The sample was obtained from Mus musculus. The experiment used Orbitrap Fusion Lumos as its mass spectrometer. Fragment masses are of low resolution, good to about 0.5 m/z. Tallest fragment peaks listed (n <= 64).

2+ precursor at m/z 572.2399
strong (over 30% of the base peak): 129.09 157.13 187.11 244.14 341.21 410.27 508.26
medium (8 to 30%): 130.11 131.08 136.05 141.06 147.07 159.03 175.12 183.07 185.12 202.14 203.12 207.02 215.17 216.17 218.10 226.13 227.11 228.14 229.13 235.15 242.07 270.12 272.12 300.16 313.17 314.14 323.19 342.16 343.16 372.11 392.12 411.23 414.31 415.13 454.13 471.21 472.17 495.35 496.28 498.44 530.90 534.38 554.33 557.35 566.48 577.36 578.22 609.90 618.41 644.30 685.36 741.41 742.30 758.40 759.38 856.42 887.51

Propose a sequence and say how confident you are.
1. GTENSFPS[+79.9663]PK | very strong

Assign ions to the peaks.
[(147.07, "y1"), (244.14, "y2"), (508.26, "y4"), (742.30, "y6"), (856.42, "y7"), (159.03, "b2"), (129.09, "y1-H2O"), (226.13, "y2-H2O"), (313.17, "y3-H3PO4"), (410.27, "y4-H3PO4"), (557.35, "y5-H3PO4"), (644.30, "y6-H3PO4"), (758.40, "y7-H3PO4"), (141.06, "b2-H2O"), (270.12, "b3-H2O"), (471.21, "b5-H2O"), (131.08, "a2"), (759.38, "y7-H3PO4 isotope")]

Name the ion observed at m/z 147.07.
m/z 147.07, ion y1, the last residue (K), charge 1+.